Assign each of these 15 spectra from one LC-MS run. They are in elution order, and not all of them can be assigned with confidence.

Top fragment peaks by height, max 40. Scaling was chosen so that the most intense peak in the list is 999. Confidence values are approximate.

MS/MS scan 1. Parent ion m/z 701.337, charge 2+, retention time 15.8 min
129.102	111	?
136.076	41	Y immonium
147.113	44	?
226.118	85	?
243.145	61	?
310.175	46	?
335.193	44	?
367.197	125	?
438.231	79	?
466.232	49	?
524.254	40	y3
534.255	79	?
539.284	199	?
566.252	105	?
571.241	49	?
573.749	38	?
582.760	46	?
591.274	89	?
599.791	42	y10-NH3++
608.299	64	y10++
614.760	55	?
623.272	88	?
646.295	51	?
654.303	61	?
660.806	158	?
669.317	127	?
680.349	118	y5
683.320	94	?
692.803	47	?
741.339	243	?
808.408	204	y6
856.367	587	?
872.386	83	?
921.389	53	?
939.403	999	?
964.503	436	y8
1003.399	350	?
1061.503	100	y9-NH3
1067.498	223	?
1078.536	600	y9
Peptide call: GEHNGVQGVWYR - very strong
Matched intensity: 27% | Precursor neutral mass: 1400.659 Da | Order not shown by the fragments: G1-E2, G5-V6, G8-V9, W10-R12

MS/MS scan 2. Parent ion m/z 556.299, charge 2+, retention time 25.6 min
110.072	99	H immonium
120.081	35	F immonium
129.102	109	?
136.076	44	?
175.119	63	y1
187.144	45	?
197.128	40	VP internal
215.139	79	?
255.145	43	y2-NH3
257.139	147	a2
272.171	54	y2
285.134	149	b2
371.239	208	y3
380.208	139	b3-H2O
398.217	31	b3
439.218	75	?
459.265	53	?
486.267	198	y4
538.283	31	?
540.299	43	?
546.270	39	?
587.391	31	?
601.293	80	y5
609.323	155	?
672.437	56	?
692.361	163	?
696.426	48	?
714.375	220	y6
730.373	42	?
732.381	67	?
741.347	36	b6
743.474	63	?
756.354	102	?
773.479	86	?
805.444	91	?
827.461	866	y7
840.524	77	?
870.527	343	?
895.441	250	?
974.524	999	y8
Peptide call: HFLIDDVPR - very strong
Matched intensity: 62% | Precursor neutral mass: 1110.583 Da | Order not shown by the fragments: none

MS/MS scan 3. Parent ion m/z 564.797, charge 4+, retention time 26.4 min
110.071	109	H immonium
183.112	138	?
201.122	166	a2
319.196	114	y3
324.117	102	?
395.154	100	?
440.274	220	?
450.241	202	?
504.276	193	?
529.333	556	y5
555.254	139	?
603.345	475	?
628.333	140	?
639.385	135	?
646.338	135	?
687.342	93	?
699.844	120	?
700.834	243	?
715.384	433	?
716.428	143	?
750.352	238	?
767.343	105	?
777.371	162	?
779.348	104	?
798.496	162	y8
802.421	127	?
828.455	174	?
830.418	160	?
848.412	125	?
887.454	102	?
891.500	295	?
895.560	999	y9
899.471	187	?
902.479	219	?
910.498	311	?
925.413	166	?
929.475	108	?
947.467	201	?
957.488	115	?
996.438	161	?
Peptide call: EVTAGHDGTWVAHPGLVPIATK - weak
Precursor neutral mass: 2255.159 Da

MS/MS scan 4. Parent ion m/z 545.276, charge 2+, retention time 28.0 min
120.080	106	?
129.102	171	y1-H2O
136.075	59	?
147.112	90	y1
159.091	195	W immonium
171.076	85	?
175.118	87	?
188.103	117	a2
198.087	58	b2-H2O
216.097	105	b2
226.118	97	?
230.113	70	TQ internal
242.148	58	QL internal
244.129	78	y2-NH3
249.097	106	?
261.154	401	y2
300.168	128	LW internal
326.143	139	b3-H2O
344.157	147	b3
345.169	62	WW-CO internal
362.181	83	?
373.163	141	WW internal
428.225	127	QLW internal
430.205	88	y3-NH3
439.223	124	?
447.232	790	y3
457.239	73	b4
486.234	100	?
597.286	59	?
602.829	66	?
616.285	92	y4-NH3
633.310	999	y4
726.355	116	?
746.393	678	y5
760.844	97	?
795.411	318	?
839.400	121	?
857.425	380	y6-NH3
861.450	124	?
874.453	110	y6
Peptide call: NTQLWWNK - very strong
Matched intensity: 75% | Precursor neutral mass: 1088.537 Da | Order not shown by the fragments: N1-T2

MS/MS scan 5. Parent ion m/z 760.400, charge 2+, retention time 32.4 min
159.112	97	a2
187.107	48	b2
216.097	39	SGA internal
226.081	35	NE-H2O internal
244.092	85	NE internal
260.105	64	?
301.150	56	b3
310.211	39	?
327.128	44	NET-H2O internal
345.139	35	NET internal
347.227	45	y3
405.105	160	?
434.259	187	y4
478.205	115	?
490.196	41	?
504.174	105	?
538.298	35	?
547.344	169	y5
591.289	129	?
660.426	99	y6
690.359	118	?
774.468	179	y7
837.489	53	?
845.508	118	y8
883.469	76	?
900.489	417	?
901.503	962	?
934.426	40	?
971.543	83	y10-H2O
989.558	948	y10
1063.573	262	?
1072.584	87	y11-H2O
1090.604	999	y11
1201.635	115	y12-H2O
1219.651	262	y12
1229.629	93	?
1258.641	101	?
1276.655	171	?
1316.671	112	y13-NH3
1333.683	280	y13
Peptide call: SVNETSGANLLSSLK - very strong
Matched intensity: 58% | Precursor neutral mass: 1518.785 Da | Order not shown by the fragments: S1-V2, S6-G7, S13-K15
Another precursor seems to contribute: VC[Carbamidomethyl]EDIPIVLC[Carbamidomethyl]GNK [z=2] - 260.11 = b2, 478.21 = y4, 504.17 = b4, 591.29 = y5, 690.36 = y6, 900.49 = y8

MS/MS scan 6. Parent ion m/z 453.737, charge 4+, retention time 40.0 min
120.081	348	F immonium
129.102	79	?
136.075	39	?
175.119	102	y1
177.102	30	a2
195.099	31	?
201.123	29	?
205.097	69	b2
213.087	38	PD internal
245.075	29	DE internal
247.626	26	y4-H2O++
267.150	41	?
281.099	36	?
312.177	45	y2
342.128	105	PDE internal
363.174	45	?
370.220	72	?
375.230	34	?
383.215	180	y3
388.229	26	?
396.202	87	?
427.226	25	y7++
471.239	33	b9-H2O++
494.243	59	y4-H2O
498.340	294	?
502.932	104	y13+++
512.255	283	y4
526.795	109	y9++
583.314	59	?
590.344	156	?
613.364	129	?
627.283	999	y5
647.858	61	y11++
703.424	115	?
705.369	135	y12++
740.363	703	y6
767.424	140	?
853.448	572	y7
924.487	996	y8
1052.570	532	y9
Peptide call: FGTPDELKALIDEAHR - very strong
Matched intensity: 80% | Precursor neutral mass: 1810.919 Da | Order not shown by the fragments: F1-G2, E6-L7

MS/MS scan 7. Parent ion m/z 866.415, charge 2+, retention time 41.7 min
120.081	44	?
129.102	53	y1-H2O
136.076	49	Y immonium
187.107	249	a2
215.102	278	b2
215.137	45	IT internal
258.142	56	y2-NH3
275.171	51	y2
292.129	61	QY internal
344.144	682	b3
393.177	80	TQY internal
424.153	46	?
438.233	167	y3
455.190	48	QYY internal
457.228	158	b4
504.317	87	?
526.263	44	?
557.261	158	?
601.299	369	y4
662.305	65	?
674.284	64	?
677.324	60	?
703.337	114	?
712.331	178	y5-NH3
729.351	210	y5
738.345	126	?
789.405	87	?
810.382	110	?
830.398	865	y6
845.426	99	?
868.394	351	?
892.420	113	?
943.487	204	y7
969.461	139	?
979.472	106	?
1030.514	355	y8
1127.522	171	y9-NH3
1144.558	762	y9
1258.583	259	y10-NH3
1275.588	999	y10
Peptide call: DVEIMNSITQYYQK - very strong
Matched intensity: 78% | Precursor neutral mass: 1730.815 Da | Order not shown by the fragments: D1-V2, Q13-K14

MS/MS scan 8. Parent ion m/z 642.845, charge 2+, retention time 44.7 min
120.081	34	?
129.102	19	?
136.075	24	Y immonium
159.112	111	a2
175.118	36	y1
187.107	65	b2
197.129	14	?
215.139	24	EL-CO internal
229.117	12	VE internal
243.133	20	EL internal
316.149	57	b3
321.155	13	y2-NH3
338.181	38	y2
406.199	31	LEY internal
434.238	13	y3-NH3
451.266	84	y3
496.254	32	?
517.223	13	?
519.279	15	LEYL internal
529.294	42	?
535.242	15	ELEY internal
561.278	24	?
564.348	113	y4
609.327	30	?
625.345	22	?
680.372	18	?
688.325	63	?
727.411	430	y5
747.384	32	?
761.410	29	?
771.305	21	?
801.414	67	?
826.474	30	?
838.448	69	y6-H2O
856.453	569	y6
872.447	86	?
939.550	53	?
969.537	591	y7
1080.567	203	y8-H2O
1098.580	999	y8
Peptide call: SVELEYLLYR - very strong
Matched intensity: 85% | Precursor neutral mass: 1283.675 Da | Order not shown by the fragments: S1-V2

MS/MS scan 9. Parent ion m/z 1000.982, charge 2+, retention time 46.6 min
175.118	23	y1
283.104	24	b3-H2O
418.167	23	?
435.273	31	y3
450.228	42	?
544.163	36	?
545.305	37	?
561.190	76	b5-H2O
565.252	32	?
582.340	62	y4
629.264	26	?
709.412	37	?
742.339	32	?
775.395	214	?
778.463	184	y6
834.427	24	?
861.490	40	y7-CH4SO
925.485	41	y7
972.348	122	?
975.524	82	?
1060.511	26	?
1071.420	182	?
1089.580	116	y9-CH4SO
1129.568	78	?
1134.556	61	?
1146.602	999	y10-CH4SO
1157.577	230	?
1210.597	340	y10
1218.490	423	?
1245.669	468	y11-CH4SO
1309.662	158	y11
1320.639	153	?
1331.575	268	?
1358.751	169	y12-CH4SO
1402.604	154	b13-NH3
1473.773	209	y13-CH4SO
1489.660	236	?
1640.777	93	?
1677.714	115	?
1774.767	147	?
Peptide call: EGNYDLVGNNM[Oxidation]PVFFIR - strong
Matched intensity: 53% | Precursor neutral mass: 1999.949 Da | Order not shown by the fragments: E1-L6, G8-N10, P12-V13, F15-I16

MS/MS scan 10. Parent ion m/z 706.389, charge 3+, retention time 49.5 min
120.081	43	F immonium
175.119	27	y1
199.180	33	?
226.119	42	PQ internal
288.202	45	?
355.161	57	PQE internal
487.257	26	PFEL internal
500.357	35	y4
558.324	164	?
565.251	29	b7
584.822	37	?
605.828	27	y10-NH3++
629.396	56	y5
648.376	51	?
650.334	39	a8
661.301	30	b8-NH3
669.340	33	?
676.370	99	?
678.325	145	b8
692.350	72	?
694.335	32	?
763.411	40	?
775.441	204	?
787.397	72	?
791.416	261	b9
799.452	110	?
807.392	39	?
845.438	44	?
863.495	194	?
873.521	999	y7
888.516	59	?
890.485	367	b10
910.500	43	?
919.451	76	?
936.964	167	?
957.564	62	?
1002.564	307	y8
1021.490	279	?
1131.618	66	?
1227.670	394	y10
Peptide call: NGAGAGHLLVPQEPFELLVR - strong
Matched intensity: 59% | Precursor neutral mass: 2116.145 Da | Order not shown by the fragments: N1-H7, P11-Q12, P14-F15, L17-V19

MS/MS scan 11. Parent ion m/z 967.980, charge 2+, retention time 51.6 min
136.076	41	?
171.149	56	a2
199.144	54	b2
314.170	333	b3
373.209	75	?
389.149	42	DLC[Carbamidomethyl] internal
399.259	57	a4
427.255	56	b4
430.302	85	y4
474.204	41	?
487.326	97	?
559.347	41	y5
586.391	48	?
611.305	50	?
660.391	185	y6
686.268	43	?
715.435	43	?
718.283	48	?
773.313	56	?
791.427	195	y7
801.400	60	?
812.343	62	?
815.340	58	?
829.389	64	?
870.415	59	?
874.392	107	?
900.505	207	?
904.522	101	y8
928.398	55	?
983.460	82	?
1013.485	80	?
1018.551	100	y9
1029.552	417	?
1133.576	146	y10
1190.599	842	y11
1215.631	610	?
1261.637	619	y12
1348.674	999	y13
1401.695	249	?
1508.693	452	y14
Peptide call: VVDLC[Carbamidomethyl]SAGDNLMTELVAK - very strong
Matched intensity: 62% | Precursor neutral mass: 1933.945 Da | Order not shown by the fragments: L15-K18

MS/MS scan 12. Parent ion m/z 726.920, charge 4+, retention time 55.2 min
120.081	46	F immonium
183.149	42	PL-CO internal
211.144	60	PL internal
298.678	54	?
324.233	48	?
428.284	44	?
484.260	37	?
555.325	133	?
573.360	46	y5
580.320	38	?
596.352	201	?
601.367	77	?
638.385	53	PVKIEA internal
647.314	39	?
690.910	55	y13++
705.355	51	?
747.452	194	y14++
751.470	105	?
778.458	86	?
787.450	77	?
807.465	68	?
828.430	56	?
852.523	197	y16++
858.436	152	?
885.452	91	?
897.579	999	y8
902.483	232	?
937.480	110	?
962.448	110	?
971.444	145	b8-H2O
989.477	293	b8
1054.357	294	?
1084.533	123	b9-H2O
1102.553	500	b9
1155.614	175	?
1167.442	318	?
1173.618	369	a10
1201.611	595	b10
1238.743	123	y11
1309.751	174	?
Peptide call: ENVFVERDLVPLLAANNIPVKIEAIK - strong
Matched intensity: 58% | Precursor neutral mass: 2903.651 Da | Order not shown by the fragments: E1-D8, P11-L12, N16-I18, P19-K21, I22-K26

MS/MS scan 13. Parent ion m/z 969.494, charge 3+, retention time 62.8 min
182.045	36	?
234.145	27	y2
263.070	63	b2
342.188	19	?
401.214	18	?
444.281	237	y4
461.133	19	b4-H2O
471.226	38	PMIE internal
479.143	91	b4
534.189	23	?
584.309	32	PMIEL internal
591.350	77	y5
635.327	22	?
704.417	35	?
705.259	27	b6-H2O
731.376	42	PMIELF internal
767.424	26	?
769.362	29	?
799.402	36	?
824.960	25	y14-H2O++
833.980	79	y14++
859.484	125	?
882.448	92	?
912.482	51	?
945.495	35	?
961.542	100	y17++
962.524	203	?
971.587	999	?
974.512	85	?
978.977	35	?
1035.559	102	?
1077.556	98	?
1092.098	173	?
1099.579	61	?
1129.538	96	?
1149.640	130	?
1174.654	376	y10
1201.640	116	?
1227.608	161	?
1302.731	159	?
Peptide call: DM[Oxidation]TDMLDFAALHNIKPMIELFPLSK - strong
Matched intensity: 29% | Precursor neutral mass: 2905.460 Da | Order not shown by the fragments: D1-M2, T3-D4, M5-F8, A9-L11, H12-K15, P16-L20, P22-L23, S24-K25

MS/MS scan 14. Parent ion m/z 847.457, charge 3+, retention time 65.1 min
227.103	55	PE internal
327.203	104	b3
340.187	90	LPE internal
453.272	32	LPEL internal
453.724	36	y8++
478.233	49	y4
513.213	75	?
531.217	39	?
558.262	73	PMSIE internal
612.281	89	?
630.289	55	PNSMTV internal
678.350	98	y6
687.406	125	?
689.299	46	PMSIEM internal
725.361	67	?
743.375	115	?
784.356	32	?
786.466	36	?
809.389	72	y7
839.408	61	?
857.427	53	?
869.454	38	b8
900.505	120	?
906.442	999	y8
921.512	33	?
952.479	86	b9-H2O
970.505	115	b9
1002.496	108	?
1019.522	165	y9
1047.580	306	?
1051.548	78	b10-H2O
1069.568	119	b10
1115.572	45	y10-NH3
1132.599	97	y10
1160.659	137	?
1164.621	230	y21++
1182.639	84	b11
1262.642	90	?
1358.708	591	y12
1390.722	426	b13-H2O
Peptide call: VINIPNSMTVLPELLPMSIEMAK - very strong
Matched intensity: 72% | Precursor neutral mass: 2539.349 Da | Order not shown by the fragments: V1-I2, I4-M8, P12-E13, S18-I19, E20-K23

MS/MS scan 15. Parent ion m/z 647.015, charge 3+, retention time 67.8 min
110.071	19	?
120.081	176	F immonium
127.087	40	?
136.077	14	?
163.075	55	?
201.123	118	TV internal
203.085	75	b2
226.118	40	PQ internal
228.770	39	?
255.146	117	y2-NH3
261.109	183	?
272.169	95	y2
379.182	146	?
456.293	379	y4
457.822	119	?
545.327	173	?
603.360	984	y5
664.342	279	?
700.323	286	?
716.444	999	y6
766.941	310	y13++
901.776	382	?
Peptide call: AMGFPPQFFTVLFAIPR - strong
Matched intensity: 65% | Precursor neutral mass: 1938.023 Da | Order not shown by the fragments: A1-M2, G3-F4, P5-V11, A14-I15, P16-R17

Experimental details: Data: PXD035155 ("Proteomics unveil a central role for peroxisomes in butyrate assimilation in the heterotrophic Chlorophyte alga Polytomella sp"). The sample was taken from Polytomella sp. SAG 198.80. Total cell proteins stacked in 12% SDS-PAGE, in-gel trypsin digestion; nanoLC-MS/MS on Ultimate 3000 RSLCnano with C18 column (80 min gradient) and Q Exactive HF; label-free MS1 quantification. Recorded for this sample: strain: SAG 198.80; material: cells; medium: HBP medium with butyrate (1 gC/L); time: exponential growth phase. The sample was digested using trypsin. Spectra from Q Exactive HF.